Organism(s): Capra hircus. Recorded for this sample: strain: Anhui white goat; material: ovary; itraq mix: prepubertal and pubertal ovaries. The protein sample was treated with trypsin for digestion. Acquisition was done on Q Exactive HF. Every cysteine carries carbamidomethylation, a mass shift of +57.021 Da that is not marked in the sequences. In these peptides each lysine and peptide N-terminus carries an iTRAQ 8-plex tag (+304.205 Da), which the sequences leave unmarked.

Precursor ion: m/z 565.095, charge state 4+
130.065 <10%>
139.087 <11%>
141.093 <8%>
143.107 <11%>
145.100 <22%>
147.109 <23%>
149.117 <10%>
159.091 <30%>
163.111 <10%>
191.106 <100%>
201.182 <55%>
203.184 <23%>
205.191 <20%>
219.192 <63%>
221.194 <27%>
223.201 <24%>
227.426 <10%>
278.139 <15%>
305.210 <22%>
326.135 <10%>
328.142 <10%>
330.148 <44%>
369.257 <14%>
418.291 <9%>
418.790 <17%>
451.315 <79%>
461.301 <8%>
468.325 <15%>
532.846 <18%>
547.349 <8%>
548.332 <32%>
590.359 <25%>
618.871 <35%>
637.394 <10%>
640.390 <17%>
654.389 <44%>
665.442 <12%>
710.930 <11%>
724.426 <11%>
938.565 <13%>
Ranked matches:
- KVVEN[Deamidated]GALLSWK: 99%
Monoisotopic mass: 2256.3610 Da
Matched intensity: 35%
Bond coverage: 11 of 11
Residues whose order the peaks leave open: none
What each peak is:
  451.32 y1
  637.39 y2
  724.43 y3
  369.26 b1^2+
  418.79 b2^2+
  468.33 b3^2+
  532.85 b4^2+
  590.36 b5^2+
  618.87 b6^2+
  654.39 b7^2+
  710.93 b8^2+
  159.09 imm(W)
  305.21 whole tag